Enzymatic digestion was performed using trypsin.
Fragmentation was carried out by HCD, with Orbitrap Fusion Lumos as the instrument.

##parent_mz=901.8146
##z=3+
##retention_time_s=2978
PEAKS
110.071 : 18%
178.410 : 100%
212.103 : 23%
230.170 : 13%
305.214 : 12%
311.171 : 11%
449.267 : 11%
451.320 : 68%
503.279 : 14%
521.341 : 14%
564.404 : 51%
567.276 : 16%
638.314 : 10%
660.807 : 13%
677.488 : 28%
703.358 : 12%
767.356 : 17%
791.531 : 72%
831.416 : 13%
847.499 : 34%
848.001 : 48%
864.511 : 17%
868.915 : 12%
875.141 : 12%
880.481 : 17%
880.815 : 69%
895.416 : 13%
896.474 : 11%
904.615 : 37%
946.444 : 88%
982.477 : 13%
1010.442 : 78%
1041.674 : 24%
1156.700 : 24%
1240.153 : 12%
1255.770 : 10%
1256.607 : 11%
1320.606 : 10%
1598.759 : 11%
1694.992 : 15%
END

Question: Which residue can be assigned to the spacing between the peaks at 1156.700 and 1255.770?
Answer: The observed gap, 99.070, agrees with the residue mass of valine (V), 99.068.

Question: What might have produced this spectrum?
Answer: [TMTpro]-M[Oxidation]DAEQDPNVQVDHLNLLK[TMTpro]
Est. probability: 0.99

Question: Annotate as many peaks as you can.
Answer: 110.071 imm(H), 212.103 PN internal, 305.214 tag ion, 311.171 PNV internal, 451.320 y1+, 503.279 b2-CH4SO+, 521.341 y6++, 564.404 y2+, 567.276 b2+, 638.314 b3+, 677.488 y3+, 703.358 b4-CH4SO+, 767.356 b4+, 791.531 y4+, 831.416 b5-CH4SO+, 847.499 y12++, 848.001 y12++ iso1, 880.481 parent-CH4SO+++, 895.416 b5+, 904.615 y5+, 946.444 b6-CH4SO+, 1010.442 b6+, 1041.674 y6+, 1156.700 y7+, 1255.770 y8+, 1256.607 b9-CH4SO+, 1320.606 b9+, 1598.759 b12-CH4SO+

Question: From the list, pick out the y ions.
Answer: y1, y2, y3, y4, y5, y6, y7, y8 and y12.

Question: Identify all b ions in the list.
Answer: b2, b3, b4, b5, b6 and b9.